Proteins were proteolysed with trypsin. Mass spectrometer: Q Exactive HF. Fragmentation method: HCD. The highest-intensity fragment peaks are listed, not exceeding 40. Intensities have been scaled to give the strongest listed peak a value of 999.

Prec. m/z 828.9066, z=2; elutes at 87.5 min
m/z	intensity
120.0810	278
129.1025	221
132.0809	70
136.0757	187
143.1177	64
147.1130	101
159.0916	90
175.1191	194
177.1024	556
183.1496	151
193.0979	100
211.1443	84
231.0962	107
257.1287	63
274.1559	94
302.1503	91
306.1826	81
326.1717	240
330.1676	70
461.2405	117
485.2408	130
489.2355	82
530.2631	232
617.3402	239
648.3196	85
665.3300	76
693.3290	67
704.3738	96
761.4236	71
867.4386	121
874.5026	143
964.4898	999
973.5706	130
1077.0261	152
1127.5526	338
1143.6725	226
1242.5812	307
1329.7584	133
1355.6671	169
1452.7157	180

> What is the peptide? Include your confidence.
(cam)-FPIDYPYSPPTFR
Est. probability: 85%
Other possibilities: none found

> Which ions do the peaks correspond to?
175.12 (y1 +R); 617.34 (y5); 704.37 (y6 +S); 867.44 (y7 +Y); 964.49 (y8 +P); 1127.55 (y9 +Y); 1242.58 (y10 +D); 1355.67 (y11 +I); 1452.72 (y12 +P); 302.15 (b2 +(cam)-FP); 530.26 (b4 +ID); 693.33 (b5 +Y); 177.10 (a1); 274.16 (a2); 665.33 (a5); 183.15 (internal PI-CO); 211.14 (internal PI); 326.17 (internal PID); 489.24 (internal PIDY); 120.08 (immonium F); 136.08 (immonium Y)

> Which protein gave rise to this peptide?
Ubiquitin-conjugating enzyme E2 R2 (UBE2R2, Q712K3), residues 64 to 76.

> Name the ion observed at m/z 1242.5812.
At m/z 1242.5812: y10, corresponding to the last 10 residues (DYPYSPPTFR), charge 1+.

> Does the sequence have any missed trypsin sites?
No missed sites.

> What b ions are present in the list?
b2, b4 and b5.